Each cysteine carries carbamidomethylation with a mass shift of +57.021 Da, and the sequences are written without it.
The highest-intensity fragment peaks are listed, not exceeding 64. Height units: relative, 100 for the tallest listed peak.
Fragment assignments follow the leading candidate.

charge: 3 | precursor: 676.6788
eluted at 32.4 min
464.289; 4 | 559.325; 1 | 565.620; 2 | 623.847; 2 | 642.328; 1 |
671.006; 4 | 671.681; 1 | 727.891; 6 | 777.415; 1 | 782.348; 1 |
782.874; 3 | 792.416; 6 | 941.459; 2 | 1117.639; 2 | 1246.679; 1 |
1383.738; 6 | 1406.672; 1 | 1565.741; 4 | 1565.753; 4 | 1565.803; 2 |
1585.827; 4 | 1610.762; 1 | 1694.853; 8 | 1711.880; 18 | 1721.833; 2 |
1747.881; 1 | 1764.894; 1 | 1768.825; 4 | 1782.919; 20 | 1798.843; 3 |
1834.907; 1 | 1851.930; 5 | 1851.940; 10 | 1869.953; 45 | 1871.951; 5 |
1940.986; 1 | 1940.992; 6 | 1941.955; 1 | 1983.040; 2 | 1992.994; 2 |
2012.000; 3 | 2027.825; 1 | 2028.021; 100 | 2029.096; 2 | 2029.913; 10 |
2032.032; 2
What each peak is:
464.289,y4
559.325,y10++
623.847,y11++
671.006,parent-NH3+++
727.891,y13++
777.415,y7
782.348,b8
782.874,b15++
792.416,y14++
941.459,b18++
1117.639,y10
1246.679,y11
1383.738,y12
1565.803,y14-H2O
1694.853,y15-NH3
1711.880,y15
1764.894,y16-H2O
1768.825,b17
1782.919,y16
1851.930,y17-H2O
1869.953,y17
1940.986,y18
2028.021,parent
Suggested sequence: SASAQEAHEAIRPTDFGLK
Confidence: 0.99
Other candidates: none in contention
Modified residues: none
Elemental formula: C87H138N26O30
Monoisotopic mass: 2027.0072 Da
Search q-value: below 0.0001
Protein: DNA topoisomerase 1 (topA, A0A3M7TDF8)
Residues: 321-339
Taxon: Chryseobacterium nematophagum
Order not fixed by the main ion series: A10-R12, P13-D15, F16-G17

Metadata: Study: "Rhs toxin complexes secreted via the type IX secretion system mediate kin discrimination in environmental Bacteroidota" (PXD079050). Organism(s): Chryseobacterium nematophagum. Sample details: material: culture supernatant (secreted proteins); time: overnight culture; extract: TCA precipitation. Proteolysis was carried out with trypsin. What were the spectra measured on? timsTOF HT.